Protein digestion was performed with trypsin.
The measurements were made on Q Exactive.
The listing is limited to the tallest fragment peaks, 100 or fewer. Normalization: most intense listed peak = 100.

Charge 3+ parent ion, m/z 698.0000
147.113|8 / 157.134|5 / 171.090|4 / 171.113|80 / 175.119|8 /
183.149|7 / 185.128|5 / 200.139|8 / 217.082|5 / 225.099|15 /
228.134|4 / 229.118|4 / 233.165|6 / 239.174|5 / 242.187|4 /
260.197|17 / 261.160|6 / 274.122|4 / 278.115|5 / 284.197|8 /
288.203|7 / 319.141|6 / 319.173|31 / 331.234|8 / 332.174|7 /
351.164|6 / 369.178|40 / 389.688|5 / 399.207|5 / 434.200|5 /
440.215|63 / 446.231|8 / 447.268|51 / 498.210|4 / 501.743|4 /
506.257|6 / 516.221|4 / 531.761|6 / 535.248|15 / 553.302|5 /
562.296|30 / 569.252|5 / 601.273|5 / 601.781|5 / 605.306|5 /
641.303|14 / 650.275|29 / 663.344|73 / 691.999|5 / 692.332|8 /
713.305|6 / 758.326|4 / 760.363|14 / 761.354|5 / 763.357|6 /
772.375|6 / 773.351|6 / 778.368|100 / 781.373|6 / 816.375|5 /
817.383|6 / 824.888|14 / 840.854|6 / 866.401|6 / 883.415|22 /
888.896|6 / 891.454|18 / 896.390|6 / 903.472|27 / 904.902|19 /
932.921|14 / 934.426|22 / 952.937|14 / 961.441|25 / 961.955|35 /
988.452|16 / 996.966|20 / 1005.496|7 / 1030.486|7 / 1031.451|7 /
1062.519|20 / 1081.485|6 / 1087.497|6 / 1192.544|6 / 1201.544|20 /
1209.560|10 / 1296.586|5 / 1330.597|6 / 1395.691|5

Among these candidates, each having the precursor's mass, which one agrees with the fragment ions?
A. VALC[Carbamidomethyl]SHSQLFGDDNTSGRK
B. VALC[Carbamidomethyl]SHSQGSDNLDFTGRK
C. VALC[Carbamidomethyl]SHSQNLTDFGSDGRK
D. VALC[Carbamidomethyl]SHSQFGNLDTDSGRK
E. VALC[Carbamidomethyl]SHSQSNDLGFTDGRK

Answer: D (VALC[Carbamidomethyl]SHSQFGNLDTDSGRK).

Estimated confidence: firm
Annotated peaks:
147.11,y(1)
447.27,y(4)
562.30,y(5)
663.34,y(6)
332.17,y(6)(2+)
778.37,y(7)
389.69,y(7)(2+)
891.45,y(8)
446.23,y(8)(2+)
1005.50,y(9)
1062.52,y(10)
531.76,y(10)(2+)
781.37,y(14)(2+)
824.89,y(15)(2+)
904.90,y(16)(2+)
961.44,y(17)(2+)
641.30,y(17)(3+)
996.97,y(18)(2+)
171.11,b(2)
284.20,b(3)
883.42,b(8)
1030.49,b(9)
1087.50,b(10)
1201.54,b(11)
601.27,b(11)(2+)
760.36,y(7)-H2O
772.38,y(14)-H2O(2+)
816.38,y(15)-NH3(2+)
896.39,y(16)-NH3(2+)
952.94,y(17)-NH3(2+)
369.18,b(7)-H2O(2+)
535.25,b(10)-H2O(2+)
692.00,precursor-H2O(3+)
692.33,precursor-NH3(3+)
157.13,int AL-CO
185.13,int AL
200.14,int NL-CO
217.08,int DT
225.10,int SH
228.13,int NL
229.12,int LD
274.12,int LC[Carbamidomethyl]
319.14,int FGN
498.21,int LC[Carbamidomethyl]SH